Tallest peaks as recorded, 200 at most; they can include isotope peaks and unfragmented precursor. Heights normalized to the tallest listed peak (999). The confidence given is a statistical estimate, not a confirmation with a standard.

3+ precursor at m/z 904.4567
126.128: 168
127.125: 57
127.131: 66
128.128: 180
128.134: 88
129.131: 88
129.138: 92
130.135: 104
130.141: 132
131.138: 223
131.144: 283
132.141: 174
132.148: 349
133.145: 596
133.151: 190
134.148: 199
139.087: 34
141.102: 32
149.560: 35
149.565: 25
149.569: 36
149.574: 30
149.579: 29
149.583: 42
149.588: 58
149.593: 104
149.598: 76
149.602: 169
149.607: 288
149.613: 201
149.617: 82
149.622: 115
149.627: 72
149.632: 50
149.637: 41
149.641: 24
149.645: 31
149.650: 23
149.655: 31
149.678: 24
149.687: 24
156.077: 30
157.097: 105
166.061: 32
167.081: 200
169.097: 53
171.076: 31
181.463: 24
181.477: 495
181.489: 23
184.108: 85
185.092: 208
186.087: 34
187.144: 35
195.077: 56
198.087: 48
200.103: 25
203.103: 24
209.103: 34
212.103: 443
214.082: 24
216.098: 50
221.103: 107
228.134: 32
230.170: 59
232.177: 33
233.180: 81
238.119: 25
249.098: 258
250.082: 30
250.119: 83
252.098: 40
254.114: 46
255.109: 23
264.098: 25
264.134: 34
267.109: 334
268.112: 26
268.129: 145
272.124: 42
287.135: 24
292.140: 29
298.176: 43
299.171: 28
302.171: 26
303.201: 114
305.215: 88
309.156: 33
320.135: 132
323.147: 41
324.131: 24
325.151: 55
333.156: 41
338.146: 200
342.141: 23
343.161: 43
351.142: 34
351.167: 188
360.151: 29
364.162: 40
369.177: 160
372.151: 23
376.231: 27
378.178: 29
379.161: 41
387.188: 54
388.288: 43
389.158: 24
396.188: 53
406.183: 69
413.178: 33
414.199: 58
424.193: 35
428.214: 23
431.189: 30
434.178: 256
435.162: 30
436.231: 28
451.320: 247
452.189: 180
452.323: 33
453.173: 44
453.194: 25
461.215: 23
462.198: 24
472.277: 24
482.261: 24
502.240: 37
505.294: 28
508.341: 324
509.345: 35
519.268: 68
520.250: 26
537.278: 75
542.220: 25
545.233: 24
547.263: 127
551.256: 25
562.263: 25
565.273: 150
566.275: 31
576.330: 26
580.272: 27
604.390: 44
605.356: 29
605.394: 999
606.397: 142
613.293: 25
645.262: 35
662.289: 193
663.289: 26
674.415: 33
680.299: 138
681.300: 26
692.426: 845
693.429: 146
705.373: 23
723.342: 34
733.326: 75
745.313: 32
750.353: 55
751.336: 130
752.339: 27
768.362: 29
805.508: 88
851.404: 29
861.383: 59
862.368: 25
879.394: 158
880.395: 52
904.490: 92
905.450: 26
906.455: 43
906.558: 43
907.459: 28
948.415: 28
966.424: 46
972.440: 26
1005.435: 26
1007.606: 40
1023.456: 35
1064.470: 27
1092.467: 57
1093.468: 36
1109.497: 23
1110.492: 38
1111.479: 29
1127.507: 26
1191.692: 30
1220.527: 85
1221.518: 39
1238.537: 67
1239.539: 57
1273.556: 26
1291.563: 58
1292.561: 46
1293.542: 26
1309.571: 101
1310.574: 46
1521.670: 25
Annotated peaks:
| m/z | ion |
|---|---|
| 451.320 | y1 |
| 508.341 | y2 |
| 605.394 | y3 |
| 303.201 | y3(2+) |
| 692.426 | y4 |
| 805.508 | y5 |
| 906.558 | y6 |
| 1007.606 | y7 |
| 1191.692 | y9 |
| 267.109 | b2 |
| 338.146 | b3 |
| 452.189 | b4 |
| 565.273 | b5 |
| 680.299 | b6 |
| 751.336 | b7 |
| 879.394 | b8 |
| 966.424 | b9 |
| 1023.456 | b10 |
| 1238.537 | b12 |
| 1309.571 | b13 |
| 674.415 | y4-18 |
| 249.098 | b2-18 |
| 320.135 | b3-18 |
| 434.178 | b4-18 |
| 435.162 | b4-17 |
| 547.263 | b5-18 |
| 662.289 | b6-18 |
| 733.326 | b7-18 |
| 861.383 | b8-18 |
| 862.368 | b8-17 |
| 948.415 | b9-18 |
| 1005.435 | b10-18 |
| 1092.467 | b11-18 |
| 1220.527 | b12-18 |
| 1291.563 | b13-18 |
| 424.193 | a4 |
| 537.278 | a5 |
| 723.342 | a7 |
| 851.404 | a8 |
| 141.102 | internal-AP-28 |
| 157.097 | internal-PS-28 |
| 167.081 | internal-PS-18 |
| 169.097 | internal-AP |
| 184.108 | internal-PN-28 |
| 185.092 | internal-PS |
| 186.087 | internal-AN |
| 198.087 | internal-QS-18 |
| 200.103 | internal-AQ |
| 203.103 | internal-TT |
| 209.103 | internal-HA |
| 212.103 | internal-PN |
| 216.098 | internal-QS |
| 228.134 | internal-NI |
| 287.135 | internal-AQS |
| 298.176 | internal-ISP |
| 299.171 | internal-ANI |
| 302.171 | internal-TIS |
| 309.156 | internal-PNP |
| 323.147 | internal-HAN |
| 343.161 | internal-NID |
| 360.151 | internal-QSGS |
| 387.188 | internal-PSTT |
| 396.188 | internal-PNPS |
| 414.199 | internal-ANID |
| 428.214 | internal-IDAQ |
| 436.231 | internal-HANI |
| 305.215 | whole tag |
| 126.128 | reporter |
| 127.125 | reporter |
| 127.131 | reporter |
| 128.128 | reporter |
| 128.134 | reporter |
| 129.131 | reporter |
| 129.138 | reporter |
| 130.135 | reporter |
| 130.141 | reporter |
| 131.138 | reporter |
| 131.144 | reporter |
| 132.141 | reporter |
| 132.148 | reporter |
| 133.145 | reporter |
| 133.151 | reporter |
| 134.148 | reporter |
| 268.112 | b2 M+1 |
| 452.323 | y1 M+1 |
| 453.194 | b4 M+1 |
| 509.345 | y2 M+1 |
| 566.275 | b5 M+1 |
| 606.397 | y3 M+1 |
| 663.289 | b6-18 M+1 |
| 681.300 | b6 M+1 |
| 693.429 | y4 M+1 |
| 752.339 | b7 M+1 |
| 880.395 | b8 M+1 |
| 1093.468 | b11-18 M+1 |
| 1239.539 | b12 M+1 |
| 1292.561 | b13-18 M+1 |
| 1310.574 | b13 M+1 |
Putative peptide: EHANIDAQSGSQAPNPSTTISPGK(tmtpro)
Posterior probability: 99%
Mods: a TMTpro tag on K24; Matched intensity: 69%; Bond coverage: 19 of 23; From protein: NAD-dependent protein deacetylase sirtuin-2 (Sirt2, Q8VDQ8); Neutral mass: 2710.348 Da; Order not shown by the fragments: E1-H2, S11-Q12, P14-N15, P16-S17

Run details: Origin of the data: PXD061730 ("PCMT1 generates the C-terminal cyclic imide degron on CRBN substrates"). The study's record names Homo sapiens and Mus musculus. Conditions of this sample: run type: fraction series; material: hippocampus; tmt channels: wild type and Crbn knockout mice (4 each); fraction: 14. Enzyme: trypsin. How were the spectra acquired? On Orbitrap Eclipse, using HCD.